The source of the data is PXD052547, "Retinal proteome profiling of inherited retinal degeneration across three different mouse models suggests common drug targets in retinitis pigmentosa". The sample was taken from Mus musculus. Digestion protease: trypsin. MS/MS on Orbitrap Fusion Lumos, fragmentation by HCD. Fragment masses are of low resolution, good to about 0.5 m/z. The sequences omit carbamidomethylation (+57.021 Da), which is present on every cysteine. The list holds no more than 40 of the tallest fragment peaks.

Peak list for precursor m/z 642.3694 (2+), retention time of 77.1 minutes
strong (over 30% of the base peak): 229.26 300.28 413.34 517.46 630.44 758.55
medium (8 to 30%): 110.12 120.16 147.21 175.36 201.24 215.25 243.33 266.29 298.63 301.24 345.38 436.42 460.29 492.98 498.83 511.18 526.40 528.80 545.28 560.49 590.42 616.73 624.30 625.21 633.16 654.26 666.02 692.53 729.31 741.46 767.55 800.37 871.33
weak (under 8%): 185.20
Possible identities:
1. DLAILQLGN(+0.98)GIR | secure
PTMs: deamidation on N9; Formula: C56H98N16O18; Backbone bonds with an ion: 9 of 11; Source protein: Guanylate cyclase soluble subunit alpha-1 (Gucy1a1, Q9ERL9); Residues: 295-306; Order taken from the database: D1-L2, G10-I11
Explained peaks: {"y1": 175.36, "a2": 201.24, "b2": 229.26, "b3": 300.28, "y3": 345.38, "b4": 413.34, "y8++": 436.42, "y4": 460.29, "y9++": 492.98, "y5": 517.46, "b5": 526.40, "y6": 630.44, "y7-NH3": 741.46, "y7": 758.55, "b7": 767.55}